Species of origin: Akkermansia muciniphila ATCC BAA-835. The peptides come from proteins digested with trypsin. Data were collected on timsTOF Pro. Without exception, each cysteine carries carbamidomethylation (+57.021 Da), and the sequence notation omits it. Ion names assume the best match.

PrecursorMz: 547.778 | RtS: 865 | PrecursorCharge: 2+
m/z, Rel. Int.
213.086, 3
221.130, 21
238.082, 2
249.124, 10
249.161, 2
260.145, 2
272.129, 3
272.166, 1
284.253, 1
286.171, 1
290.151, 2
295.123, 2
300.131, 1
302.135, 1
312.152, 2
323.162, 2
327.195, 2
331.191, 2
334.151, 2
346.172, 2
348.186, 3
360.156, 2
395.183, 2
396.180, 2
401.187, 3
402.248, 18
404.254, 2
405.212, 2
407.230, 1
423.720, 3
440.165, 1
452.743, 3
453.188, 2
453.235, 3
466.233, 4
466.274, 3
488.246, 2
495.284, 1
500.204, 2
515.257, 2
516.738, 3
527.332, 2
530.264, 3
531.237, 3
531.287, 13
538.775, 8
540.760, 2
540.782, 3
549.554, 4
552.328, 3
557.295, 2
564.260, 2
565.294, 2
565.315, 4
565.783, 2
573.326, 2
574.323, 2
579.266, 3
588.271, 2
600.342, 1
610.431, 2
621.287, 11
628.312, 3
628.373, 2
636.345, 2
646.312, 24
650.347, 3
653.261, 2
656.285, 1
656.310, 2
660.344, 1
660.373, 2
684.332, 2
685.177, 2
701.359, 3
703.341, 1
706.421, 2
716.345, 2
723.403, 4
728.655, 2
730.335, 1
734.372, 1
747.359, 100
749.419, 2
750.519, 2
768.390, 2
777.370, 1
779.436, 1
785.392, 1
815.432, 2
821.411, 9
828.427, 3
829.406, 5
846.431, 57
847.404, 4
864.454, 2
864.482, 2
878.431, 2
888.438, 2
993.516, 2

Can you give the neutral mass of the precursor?
1093.541 Da, calculated as (m/z − 1.00728) × 2.

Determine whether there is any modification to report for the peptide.
Nope.

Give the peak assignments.
y3 +LNR 402.248, y4 +E 531.287, y5 +D 646.312, y6 +T 747.359, y7 +V 846.431, y7++ 423.720, y8 +F 993.516, b2 +TF 249.124, b3 +V 348.186, b5 +TD 564.260, y5-H2O 628.312, y6-NH3 730.335, y7-H2O 828.427, y7-NH3 829.406, y8-H2O++ 488.246, a2 221.130, precursor-H2O++ 538.775

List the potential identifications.
TFVTDELNR
Certainty: very high, 99%

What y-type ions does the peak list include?
y3, y4, y5, y6, y7 and y8.

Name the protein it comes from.
Hemolysin A (Amuc_1825, B2UN32), residues 210 to 218.

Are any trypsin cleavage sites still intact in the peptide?
There are none.

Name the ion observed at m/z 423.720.
The ion observed at m/z 423.720 is y7++. It represents the last 7 residues (VTDELNR), charge 2+.